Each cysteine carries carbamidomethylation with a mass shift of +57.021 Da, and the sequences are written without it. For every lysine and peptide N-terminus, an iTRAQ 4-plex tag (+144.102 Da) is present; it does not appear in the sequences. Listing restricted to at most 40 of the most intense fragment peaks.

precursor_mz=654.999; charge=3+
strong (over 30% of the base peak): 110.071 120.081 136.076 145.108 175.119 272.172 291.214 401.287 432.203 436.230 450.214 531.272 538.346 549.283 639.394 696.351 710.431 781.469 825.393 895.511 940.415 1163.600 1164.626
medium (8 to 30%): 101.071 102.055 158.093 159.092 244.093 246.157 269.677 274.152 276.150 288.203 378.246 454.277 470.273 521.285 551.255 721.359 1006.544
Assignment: MSSVFEDQNAATHLIR
How sure: 99%
Modified residues: only the fixed ones
Molecular formula: C81[13C]3H135N24[15N]O27S
Calculated monoisotopic mass: 1961.9751 Da
Species: Mus musculus
Stretches of unproven order: none
Labelled peaks:
101.071  Imm-Q
102.055  Imm-E
110.071  Imm-H
120.081  Imm-F
145.108  cleaved tag
158.093  y1-17
175.119  y1
244.093  int. DQ
269.677  y4^2
276.150  b1
288.203  y2
401.287  y3
432.203  b3-18
450.214  b3
521.285  a4
531.272  b4-18
538.346  y4
549.283  b4
639.394  y5
696.351  b5
710.431  y6
781.469  y7
825.393  b6
895.511  y8
940.415  b7
1006.544  y9-17

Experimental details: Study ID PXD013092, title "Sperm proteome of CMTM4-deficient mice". Sampled organism(s): Mus musculus. Experimental condition: material: sperm; itraq mix: Cmtm4 knockout and wild type. Digestion was done with trypsin. Data were collected on Q Exactive.